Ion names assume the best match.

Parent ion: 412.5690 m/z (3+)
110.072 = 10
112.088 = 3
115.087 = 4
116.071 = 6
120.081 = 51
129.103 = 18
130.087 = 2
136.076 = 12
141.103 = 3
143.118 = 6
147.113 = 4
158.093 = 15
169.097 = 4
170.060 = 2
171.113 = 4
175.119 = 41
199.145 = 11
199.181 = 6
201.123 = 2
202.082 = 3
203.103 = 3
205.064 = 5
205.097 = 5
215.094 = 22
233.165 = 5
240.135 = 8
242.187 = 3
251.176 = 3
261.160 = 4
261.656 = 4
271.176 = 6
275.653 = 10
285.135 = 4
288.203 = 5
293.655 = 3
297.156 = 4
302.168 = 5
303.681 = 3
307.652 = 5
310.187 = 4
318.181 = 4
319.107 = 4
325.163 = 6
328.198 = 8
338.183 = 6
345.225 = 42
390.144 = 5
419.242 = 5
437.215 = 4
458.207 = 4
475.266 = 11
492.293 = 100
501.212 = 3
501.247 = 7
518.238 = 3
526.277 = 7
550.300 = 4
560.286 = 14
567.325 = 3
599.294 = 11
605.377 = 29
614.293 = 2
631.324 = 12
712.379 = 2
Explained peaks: {"y1 +R": 175.12, "y2 +L": 288.20, "y3 +G": 345.23, "y4 +F": 492.29, "y5 +L": 605.38, "b2 +LK": 242.19, "b5 +GM(ox)N": 560.29, "b6 +A": 631.32, "y1-NH3": 158.09, "y2-NH3": 271.18, "y3-NH3": 328.20, "y4-NH3": 475.27, "b3-H2O(2+)": 141.10, "b6-CH4SO": 567.33, "b6-NH3": 614.29, "b6-NH3(2+)": 307.65, "internal GL-CO": 143.12, "internal GL": 171.11, "internal GM(ox)": 205.06, "internal FG": 205.10, "internal LF-CO": 233.17, "internal LF": 261.16, "internal LFG": 318.18, "internal GM(ox)N": 319.11, "internal GM(ox)NA": 390.14, "R-NH3 immonium": 112.09, "F immonium": 120.08}
Sequence: LKGM(ox)NALFGLR (prob. 98%)
Mods: oxidation on M4
Precursor error: -0.4 ppm
Explained intensity: 64%
Bonds covered: 7 of 10
Organism: Homo sapiens

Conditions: Experimental condition: material: SDS-PAGE gel band of immunoprecipitate; treatment: immunoprecipitation with monoclonal antibody; extract: antibody pull-down, in-gel digest. Enzyme used for proteolysis: trypsin. MS2 fragmentation method: HCD.